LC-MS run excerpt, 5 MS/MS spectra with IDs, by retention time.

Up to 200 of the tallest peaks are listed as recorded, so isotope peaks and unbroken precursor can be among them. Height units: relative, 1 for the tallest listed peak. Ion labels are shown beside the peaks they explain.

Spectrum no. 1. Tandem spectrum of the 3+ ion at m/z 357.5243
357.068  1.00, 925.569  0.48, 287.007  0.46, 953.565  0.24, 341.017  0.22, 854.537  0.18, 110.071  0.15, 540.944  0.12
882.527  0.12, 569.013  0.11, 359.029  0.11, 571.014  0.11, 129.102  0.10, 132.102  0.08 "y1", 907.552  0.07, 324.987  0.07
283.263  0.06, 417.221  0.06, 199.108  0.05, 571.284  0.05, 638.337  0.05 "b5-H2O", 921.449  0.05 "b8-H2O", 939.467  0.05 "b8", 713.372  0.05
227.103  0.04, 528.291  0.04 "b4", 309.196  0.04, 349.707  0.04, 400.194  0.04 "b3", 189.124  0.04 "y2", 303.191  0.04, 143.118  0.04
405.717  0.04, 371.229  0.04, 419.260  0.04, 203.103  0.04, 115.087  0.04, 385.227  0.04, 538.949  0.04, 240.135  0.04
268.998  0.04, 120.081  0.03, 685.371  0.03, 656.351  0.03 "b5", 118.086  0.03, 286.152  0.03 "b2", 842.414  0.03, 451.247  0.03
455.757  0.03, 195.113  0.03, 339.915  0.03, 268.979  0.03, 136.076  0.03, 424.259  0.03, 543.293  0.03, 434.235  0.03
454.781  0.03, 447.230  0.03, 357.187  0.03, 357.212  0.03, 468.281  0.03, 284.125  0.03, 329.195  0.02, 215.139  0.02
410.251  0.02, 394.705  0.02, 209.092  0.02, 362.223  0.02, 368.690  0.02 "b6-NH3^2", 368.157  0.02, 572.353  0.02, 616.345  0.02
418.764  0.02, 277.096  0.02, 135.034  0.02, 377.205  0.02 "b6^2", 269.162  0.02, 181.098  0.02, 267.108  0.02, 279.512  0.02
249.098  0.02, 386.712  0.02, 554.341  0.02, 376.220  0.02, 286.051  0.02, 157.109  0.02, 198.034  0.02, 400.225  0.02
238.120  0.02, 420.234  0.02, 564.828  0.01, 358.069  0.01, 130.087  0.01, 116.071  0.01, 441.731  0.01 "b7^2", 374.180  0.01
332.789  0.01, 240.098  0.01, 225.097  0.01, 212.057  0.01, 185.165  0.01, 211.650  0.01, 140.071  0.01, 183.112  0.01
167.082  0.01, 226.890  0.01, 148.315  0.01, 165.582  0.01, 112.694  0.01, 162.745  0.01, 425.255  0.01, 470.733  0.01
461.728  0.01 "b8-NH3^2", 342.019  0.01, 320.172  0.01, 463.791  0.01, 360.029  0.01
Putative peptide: RENKQPEGL
Conf.: 90%
Alternative assignments: none

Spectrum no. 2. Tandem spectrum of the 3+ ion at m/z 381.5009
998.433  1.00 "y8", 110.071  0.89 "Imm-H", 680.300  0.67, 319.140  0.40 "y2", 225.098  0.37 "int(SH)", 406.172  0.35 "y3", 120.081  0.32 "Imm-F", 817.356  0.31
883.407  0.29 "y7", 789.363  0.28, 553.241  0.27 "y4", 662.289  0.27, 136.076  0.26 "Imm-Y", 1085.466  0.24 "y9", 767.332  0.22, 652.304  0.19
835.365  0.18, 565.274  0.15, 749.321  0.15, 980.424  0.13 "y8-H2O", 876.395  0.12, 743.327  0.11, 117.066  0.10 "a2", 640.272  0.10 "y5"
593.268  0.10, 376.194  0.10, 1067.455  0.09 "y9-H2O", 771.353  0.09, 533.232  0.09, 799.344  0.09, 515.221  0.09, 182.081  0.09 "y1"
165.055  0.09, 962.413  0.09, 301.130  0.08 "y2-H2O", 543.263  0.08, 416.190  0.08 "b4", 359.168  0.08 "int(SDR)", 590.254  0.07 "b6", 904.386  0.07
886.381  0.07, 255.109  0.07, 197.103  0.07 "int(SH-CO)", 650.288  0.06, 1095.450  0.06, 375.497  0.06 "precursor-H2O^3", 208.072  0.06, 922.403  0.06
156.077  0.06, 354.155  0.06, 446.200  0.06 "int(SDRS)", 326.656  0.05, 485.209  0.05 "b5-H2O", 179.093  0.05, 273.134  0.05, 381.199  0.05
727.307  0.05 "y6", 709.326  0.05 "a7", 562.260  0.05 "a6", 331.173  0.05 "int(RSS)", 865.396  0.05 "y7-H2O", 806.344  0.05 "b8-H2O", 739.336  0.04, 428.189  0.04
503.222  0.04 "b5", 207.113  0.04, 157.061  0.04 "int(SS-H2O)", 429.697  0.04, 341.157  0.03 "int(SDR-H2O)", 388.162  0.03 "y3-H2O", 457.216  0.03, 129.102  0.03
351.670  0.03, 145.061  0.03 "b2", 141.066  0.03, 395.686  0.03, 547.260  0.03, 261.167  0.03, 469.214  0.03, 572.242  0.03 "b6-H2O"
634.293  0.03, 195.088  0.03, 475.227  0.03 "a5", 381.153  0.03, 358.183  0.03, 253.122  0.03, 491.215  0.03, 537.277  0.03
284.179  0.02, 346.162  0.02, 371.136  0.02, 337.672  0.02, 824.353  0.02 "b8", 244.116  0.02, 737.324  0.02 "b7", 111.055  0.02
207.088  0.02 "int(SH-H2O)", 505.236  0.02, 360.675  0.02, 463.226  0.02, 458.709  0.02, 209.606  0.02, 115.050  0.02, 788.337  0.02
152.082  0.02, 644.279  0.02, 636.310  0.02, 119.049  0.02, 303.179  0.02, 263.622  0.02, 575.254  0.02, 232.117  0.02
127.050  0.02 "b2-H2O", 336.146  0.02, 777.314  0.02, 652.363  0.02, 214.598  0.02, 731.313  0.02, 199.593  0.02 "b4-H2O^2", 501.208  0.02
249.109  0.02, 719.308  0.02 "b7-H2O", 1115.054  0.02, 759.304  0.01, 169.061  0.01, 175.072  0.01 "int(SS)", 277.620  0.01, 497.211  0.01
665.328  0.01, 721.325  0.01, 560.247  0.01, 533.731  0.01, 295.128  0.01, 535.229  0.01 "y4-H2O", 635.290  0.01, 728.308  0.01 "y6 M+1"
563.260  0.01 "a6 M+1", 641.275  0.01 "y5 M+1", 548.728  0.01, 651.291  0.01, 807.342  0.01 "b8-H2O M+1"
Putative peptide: GSDRSSFSHY
Conf.: 99%
Alternative assignments: none

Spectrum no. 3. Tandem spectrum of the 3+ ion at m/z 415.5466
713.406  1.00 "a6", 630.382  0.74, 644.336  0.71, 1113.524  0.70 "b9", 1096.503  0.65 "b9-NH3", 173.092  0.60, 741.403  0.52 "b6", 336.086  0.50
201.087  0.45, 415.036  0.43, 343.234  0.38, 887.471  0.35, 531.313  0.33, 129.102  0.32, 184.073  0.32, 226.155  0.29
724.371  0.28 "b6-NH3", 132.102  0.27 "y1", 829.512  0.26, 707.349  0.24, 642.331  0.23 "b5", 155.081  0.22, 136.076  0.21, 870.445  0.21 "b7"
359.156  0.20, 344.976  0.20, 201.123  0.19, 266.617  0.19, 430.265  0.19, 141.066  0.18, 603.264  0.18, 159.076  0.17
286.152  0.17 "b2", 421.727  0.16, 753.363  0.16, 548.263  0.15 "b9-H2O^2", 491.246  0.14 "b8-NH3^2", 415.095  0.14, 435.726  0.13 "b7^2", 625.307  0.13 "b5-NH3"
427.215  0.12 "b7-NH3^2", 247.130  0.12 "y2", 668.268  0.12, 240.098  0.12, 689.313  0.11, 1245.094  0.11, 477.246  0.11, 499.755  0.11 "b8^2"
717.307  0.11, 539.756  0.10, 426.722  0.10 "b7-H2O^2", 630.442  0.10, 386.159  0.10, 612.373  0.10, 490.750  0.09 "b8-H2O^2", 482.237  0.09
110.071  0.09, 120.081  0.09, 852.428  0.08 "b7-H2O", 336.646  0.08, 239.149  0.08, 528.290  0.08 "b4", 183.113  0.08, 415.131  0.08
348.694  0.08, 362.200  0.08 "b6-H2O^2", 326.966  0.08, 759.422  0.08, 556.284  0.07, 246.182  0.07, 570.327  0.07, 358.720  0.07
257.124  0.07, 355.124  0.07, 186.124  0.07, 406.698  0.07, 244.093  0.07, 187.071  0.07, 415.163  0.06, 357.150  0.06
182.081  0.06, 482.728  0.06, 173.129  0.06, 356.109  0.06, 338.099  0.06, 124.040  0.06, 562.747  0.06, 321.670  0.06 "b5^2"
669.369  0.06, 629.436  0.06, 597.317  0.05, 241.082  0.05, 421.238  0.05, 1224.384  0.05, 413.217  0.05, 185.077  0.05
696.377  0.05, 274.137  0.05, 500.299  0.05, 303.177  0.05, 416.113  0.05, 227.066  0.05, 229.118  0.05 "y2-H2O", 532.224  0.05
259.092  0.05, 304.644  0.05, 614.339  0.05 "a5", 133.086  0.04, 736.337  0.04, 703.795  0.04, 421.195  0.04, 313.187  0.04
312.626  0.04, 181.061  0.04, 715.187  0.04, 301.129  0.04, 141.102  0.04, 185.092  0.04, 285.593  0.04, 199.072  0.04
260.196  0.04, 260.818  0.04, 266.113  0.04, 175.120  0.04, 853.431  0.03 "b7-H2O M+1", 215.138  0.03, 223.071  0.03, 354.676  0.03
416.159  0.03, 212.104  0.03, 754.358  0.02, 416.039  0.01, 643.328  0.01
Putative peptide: REKNNVEQDL
Conf.: 99%
Alternative assignments: none

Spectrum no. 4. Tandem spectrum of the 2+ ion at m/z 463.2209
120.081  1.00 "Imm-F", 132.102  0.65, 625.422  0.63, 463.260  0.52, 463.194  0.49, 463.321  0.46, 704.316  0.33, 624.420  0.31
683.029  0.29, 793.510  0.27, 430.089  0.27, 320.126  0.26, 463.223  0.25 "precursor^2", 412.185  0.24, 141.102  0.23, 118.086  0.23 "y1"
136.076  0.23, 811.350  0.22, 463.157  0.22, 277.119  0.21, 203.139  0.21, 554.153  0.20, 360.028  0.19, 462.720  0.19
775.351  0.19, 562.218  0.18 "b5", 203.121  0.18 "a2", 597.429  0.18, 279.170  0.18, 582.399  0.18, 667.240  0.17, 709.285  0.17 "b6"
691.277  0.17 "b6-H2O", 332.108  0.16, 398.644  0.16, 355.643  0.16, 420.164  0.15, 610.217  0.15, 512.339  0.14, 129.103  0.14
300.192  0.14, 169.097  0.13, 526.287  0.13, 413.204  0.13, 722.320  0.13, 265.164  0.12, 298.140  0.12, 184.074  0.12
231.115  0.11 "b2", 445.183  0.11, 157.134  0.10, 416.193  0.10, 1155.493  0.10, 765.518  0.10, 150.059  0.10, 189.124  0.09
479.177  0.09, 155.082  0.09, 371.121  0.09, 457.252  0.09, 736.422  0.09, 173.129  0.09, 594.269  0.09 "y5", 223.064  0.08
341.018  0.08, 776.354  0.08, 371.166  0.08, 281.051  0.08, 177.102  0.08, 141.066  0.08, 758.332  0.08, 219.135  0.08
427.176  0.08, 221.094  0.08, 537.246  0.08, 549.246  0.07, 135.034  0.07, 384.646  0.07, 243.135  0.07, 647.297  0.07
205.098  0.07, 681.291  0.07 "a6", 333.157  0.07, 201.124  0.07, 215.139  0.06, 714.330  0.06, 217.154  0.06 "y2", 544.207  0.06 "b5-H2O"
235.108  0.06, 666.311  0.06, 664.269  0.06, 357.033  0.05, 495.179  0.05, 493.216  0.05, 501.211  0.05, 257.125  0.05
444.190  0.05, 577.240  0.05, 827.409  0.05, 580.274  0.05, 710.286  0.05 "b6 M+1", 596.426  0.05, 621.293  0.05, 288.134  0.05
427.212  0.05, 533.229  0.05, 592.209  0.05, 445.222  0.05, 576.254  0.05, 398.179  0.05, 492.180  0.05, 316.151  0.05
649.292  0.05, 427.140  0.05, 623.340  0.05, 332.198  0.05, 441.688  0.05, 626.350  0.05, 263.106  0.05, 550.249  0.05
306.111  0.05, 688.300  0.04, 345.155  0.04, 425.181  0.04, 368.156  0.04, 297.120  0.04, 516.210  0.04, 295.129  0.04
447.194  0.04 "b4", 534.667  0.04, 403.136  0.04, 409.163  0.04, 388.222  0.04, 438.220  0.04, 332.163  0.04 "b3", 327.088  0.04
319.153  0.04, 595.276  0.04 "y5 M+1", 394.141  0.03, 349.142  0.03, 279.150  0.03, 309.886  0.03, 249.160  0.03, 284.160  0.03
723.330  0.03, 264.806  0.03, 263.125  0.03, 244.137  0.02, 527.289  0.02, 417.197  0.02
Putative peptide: MVTDDFVV
Conf.: 98%
Alternative assignments: none

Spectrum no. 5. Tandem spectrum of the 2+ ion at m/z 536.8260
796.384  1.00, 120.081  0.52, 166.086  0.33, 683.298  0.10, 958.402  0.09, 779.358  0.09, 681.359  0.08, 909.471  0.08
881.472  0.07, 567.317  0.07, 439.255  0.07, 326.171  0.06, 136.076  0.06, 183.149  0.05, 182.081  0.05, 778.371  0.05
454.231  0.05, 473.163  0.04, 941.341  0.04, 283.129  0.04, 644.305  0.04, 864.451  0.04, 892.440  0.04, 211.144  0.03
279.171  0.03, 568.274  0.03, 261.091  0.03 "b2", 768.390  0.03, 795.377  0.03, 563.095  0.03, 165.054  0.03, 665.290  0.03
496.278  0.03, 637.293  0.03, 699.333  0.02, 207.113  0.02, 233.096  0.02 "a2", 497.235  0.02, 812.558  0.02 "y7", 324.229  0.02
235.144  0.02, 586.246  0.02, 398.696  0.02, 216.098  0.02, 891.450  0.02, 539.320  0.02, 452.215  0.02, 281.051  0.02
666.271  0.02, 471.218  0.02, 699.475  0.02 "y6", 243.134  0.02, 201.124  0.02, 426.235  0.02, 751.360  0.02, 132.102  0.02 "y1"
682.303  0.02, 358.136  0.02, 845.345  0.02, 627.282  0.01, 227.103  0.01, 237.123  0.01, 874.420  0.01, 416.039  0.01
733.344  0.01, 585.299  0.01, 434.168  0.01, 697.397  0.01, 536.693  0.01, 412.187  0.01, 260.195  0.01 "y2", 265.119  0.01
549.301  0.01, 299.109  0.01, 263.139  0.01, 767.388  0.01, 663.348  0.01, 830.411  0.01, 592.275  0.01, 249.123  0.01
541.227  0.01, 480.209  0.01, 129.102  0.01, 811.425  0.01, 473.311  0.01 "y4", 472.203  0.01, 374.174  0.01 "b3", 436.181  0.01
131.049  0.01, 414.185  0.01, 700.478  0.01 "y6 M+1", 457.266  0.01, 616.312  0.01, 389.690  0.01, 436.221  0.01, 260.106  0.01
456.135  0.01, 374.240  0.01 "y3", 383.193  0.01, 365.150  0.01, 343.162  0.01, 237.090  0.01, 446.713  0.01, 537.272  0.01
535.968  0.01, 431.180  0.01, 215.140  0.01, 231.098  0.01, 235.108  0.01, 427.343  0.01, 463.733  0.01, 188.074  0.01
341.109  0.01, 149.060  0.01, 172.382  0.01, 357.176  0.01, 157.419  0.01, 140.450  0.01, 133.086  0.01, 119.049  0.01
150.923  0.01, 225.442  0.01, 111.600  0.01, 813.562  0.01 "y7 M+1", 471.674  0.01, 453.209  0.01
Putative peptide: MELLLVNKL
Conf.: 90%
Alternative assignments: none

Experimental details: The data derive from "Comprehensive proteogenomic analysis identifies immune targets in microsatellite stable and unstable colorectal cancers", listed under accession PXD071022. The sample comes from Homo sapiens. Conditions of this sample: material: primary tumor tissue (large intestine); clinical group: colorectal adenocarcinoma; extract: HLA class I peptides (W6/32 immunoprecipitation). Digestion enzyme: none used. Mass spectrometer: Orbitrap Ascend.